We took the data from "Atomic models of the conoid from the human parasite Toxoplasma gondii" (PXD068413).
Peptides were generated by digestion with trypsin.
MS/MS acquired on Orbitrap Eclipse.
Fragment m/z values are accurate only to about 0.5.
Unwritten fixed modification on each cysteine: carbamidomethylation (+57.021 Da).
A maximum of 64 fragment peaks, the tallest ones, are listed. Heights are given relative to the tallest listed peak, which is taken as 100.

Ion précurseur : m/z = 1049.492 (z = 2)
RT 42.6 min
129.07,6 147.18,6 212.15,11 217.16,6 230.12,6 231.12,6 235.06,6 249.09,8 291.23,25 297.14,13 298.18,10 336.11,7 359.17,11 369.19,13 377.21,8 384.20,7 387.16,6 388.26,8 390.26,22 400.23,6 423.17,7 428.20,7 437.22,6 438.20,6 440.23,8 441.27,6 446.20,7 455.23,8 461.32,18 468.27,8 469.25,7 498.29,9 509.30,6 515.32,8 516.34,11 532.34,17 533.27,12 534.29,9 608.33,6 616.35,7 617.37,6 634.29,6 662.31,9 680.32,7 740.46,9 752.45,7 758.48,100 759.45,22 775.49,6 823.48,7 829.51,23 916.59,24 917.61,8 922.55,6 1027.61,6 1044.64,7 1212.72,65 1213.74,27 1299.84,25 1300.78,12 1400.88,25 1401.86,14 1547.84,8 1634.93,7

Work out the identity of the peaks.
y1 +K = 147.18, y3 +GS = 291.23, y4 +V = 390.26, y5 +A = 461.32, y6 +A = 532.34, y8 +PE = 758.48, y9 +A = 829.51, y10 +S = 916.59, y11 +Q = 1044.64, y13 +PA = 1212.72, y14 +S = 1299.84, y15 +T = 1400.88, y16 +F = 1547.84, y17 +S = 1634.93, b3 +GAT = 230.12, b4 +M[Oxidation] = 377.21, y2-NH3 = 217.16, y6-NH3 = 515.32, y8-H2O = 740.46, y11-NH3 = 1027.61, b3-H2O = 212.15, b4-H2O = 359.17, b5-H2O = 446.20, b7-H2O = 680.32, y8 isotope = 759.45, y10 isotope = 917.61, y13 isotope = 1213.74, y14 isotope = 1300.78, y15 isotope = 1401.86

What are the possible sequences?
1. GATM[Oxidation]SSFTSPAQSAPEAAVGSK (0.99)

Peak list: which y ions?
y1, y3, y4, y5, y6, y8, y9, y10, y11, y13, y14, y15, y16 and y17.